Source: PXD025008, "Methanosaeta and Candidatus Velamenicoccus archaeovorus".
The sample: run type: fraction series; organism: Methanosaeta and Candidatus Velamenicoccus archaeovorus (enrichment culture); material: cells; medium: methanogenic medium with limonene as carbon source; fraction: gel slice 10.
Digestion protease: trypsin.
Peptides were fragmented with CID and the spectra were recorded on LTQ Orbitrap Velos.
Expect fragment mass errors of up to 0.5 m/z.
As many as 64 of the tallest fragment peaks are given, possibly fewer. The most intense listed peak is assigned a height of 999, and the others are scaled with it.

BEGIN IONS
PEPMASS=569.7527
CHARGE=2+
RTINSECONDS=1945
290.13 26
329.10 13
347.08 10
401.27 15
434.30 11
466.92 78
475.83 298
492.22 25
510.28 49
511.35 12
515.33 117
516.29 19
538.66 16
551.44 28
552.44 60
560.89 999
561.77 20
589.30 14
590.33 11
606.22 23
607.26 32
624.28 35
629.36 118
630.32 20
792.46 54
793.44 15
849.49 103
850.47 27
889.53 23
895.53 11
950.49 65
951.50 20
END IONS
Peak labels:
y4	515.33
y5 +N	629.36
y6 +Y	792.46
y7 +G	849.49
y8 +T	950.49
y8^2	475.83
b3 +GMT	290.13
b5 +GY	510.28
b6 +N	624.28
y8-18^2	466.92
b5-18	492.22
b6-18	606.22
b6-17	607.26
parent-18^2	560.89
b5+i	511.35
y4+i	516.29
y5+i	630.32
y6+i	793.44
y7+i	850.47
y8+i	951.50
Best match: GMTGYNPYVH (very high, 99%)
Modified residues: none
Molecular formula: C51H71N13O15S
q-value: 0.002
Precursor neutral mass: 1137.491 Da